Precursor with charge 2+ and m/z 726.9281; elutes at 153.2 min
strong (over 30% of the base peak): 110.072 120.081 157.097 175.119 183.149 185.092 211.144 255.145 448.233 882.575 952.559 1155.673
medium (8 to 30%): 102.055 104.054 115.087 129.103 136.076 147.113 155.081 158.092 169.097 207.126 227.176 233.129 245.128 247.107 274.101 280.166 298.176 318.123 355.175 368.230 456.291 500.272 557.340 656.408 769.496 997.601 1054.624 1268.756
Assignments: 175.119 = y1 +R; 456.291 = y4 +PLA; 557.340 = y5 +T; 656.408 = y6 +V; 769.496 = y7 +L; 882.575 = y8 +L; 997.601 = y9 +D; 1054.624 = y10 +G; 1155.673 = y11 +T; 1268.756 = y12 +I; 185.092 = b2 +SP; 298.176 = b3 +I; 158.092 = y1-NH3; 280.166 = b3-H2O; 157.097 = a2; 183.149 = internal PI-CO; 211.144 = internal PI; 227.176 = internal LL; 274.101 = internal TGD
Candidate sequences:
1. SPITGDLLVTPLAR	99%
Elemental formula: C65H113N17O20; Theoretical neutral mass: 1451.8348 Da; Precursor mass error: +4.7 ppm; Backbone bonds with an ion: 10 of 13; Neutral mass: 1451.842 Da; Peptide ends: one end was not made by the enzyme

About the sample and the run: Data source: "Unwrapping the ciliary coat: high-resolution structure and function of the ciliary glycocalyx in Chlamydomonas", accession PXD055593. organism=Chlamydomonas reinhardtii. Isolated cilia lysed in Tris/SDS buffer with sonication, 60 µg protein digested with trypsin and desalted; nano-LC on a 50 cm C18 column, Q Exactive HF, in-source collision-induced dissociation MS/MS for N-glycopeptide identification. Recorded for this sample: strain: M32; genotype: wild type; material: isolated cilia. Proteolysis was carried out with trypsin. Mass spectrometer: Q Exactive HF. Fragmentation method: HCD.